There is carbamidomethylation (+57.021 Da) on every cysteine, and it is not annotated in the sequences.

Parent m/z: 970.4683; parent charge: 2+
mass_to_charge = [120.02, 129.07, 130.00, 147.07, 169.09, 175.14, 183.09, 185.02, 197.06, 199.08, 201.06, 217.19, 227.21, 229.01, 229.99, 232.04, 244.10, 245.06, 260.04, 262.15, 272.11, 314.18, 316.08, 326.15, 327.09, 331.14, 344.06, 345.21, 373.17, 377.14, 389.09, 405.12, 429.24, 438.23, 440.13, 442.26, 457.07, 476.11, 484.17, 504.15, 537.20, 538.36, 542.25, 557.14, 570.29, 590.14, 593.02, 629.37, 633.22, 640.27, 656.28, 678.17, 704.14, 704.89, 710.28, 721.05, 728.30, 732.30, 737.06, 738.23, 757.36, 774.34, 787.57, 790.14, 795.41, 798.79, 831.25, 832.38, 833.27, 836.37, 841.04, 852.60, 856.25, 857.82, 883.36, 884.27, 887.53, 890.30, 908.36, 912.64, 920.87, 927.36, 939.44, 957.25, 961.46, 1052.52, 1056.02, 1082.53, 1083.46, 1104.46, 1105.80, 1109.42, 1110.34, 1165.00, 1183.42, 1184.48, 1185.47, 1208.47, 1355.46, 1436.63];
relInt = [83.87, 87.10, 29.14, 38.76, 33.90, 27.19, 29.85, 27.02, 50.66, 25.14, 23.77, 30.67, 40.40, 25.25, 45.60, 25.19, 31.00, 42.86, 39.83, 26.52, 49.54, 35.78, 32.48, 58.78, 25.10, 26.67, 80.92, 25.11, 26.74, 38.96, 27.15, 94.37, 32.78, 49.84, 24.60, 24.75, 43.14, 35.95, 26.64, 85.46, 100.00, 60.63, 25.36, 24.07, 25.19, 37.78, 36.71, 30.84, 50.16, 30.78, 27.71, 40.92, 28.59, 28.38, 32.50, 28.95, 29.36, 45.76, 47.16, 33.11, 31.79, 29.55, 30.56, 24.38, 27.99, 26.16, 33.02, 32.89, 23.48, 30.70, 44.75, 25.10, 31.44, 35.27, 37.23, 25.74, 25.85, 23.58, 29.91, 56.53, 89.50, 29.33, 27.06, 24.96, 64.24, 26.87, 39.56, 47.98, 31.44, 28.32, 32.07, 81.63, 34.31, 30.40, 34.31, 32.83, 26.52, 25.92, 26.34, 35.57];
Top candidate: VPFCPMVGSEVFSNEIK, 99%
Modified residues: only the fixed ones
Monoisotopic mass: 1938.9220 Da
Precursor error: +0.0 ppm
Intensity explained: 28%
Cleavages seen: 12 of 16
Species: Drosophila melanogaster
Measured neutral mass: 1938.922 Da
Order taken from the database: P5-M6, S9-E10, V11-F12, S13-N14
Ion assignments: 147.07 [y1]; 260.04 [y2]; 389.09 [y3]; 590.14 [y5]; 836.37 [y7]; 1052.52 [y9]; 1109.42 [y10]; 1208.47 [y11]; 1436.63 [y13]; 798.79 [y14^2]; 920.87 [y16^2]; 197.06 [b2]; 344.06 [b3]; 504.15 [b4]; 732.30 [b6]; 831.25 [b7]; 1104.46 [b10]; 957.25 [b9-H2O]; 169.09 [a2]; 316.08 [a3]; 961.46 [parent-H2O^2]; 120.02 [Imm-F]; 1110.34 [y10 13C]

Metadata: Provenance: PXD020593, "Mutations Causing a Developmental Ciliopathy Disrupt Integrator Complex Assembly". Species listed for the study: Drosophila melanogaster and Homo sapiens. Sample conditions: strain: S2. Digestion was done with trypsin. Data were collected on Orbitrap Fusion. The fragment scans are low resolution (about ±0.5 m/z).